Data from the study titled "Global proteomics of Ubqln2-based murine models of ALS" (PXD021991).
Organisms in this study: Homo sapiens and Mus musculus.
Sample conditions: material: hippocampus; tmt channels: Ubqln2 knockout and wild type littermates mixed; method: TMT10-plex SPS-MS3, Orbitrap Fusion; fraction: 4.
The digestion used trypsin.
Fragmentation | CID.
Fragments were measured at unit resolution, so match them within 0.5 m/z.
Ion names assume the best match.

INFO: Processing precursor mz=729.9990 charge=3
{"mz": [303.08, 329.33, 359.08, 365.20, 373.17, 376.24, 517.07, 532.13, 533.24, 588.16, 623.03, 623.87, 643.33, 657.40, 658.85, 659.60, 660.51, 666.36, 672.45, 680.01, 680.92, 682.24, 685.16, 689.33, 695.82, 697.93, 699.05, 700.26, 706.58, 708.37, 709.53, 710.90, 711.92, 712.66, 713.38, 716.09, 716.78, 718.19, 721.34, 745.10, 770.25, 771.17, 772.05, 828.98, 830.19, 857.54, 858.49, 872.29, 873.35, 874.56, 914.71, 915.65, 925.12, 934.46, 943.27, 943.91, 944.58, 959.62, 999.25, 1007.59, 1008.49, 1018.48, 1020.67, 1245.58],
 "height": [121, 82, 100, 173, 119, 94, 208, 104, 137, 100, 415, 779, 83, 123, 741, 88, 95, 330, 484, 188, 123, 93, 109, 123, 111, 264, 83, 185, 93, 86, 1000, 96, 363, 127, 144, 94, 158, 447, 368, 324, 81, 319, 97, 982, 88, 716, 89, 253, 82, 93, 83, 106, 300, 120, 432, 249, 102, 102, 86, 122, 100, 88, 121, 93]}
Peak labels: b2 (303.08), y6++ (365.20), y3 (373.17), b5 (532.13), y4 (533.24), y10++ (623.03), b13-H2O++ (657.40), y11++ (658.85), b13++ (666.36), b7-H2O (682.24), b7 (700.26), y12++ (709.53), b14-H2O++ (721.34), y13++ (745.10), b8 (771.17), b8 isotope (772.05), y15++ (828.98), y7 or y16++ (857.54), b9 (872.29), b9 isotope (873.35), y18++ (943.91), b19++ (1007.59), y10 (1245.58)
Putative peptide: [Acetyl]-MEGDGPAATAPQYQPVC[Carbamidomethyl]PTR (confidence 99%)
Mods: acetylation on the N-terminus and carbamidomethylation on C17
Chemical formula: C92H142N26O32S2
Theoretical neutral mass: 2186.9725 Da
Intensity explained: 52%
Residues whose order the peaks leave open: M1-E2, G3-G5, P6-A7, P11-Y13, P15-V16, P18-T19